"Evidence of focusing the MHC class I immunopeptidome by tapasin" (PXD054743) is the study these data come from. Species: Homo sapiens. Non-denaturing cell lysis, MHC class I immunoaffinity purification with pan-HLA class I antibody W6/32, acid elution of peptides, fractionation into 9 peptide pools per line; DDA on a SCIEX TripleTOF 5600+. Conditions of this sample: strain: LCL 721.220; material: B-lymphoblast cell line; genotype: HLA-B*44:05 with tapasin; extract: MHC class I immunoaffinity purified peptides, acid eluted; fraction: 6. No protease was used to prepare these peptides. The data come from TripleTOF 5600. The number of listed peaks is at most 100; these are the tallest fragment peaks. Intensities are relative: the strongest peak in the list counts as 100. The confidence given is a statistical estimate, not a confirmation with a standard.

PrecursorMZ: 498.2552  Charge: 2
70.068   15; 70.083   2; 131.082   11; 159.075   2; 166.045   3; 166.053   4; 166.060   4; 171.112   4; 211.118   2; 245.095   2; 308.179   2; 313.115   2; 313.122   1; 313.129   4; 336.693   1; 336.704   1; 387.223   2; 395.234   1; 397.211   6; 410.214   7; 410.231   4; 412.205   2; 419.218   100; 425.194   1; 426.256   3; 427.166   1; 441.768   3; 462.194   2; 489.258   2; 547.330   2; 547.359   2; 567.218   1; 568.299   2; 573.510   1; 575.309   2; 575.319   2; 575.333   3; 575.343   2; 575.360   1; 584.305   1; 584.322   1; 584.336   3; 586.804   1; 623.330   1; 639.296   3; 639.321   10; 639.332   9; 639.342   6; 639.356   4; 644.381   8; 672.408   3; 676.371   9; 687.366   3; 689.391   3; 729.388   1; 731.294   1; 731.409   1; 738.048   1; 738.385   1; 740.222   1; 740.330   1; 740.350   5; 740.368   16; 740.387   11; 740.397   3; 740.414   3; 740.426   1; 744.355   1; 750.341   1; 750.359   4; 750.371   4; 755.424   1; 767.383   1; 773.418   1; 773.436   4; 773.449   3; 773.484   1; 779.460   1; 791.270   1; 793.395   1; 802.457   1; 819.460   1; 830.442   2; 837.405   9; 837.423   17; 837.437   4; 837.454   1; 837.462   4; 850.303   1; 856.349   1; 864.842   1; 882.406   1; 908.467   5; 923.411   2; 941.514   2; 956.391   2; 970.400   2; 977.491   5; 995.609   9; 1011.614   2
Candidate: SAPTARVFM[Oxidation]
ID confidence: near certain, 99%
Modified residues: oxidation on M9
Calculated monoisotopic mass: 994.4906 Da
Matched intensity: 47%
Bonds covered: 8 of 8
Ion assignments: [(166.053, "y1 +M[Oxidation]"), (313.122, "y2 +F"), (568.299, "y4 +RV"), (639.332, "y5 +A"), (740.368, "y6 +T"), (837.423, "y7 +P"), (419.218, "y7++"), (908.467, "y8 +A"), (159.075, "b2 +SA"), (584.322, "b6"), (830.442, "b8 +VF"), (575.333, "y5-CH4SO"), (773.436, "y7-CH4SO"), (410.214, "y7-H2O++"), (131.082, "a2"), (802.457, "a8"), (70.068, "imm P")]